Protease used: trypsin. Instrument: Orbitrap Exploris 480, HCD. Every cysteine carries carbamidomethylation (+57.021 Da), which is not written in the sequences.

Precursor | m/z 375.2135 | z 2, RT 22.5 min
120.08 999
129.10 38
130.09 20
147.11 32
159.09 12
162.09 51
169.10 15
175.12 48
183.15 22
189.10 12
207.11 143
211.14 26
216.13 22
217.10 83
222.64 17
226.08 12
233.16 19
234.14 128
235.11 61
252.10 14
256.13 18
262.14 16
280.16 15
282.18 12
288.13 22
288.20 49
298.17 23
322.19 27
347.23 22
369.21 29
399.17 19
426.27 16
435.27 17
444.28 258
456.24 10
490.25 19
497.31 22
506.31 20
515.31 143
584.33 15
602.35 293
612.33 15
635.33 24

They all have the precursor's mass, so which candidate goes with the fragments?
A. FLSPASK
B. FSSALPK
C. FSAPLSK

C (FSAPLSK).

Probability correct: 99%
Annotation: 147.11 y1, 234.14 y2, 347.23 y3, 444.28 y4, 222.64 y4++, 515.31 y5, 602.35 y6, 235.11 b2, 129.10 y1-H2O, 130.09 y1-NH3, 216.13 y2-H2O, 426.27 y4-H2O, 497.31 y5-H2O, 584.33 y6-H2O, 217.10 b2-H2O, 288.13 b3-H2O, 207.11 a2, 169.10 int AP, 183.15 int PL-CO, 211.14 int PL, 256.13 int SAP, 280.16 int PLS-H2O, 282.18 int APL, 298.17 int PLS, 369.21 int SAPL, 120.08 imm F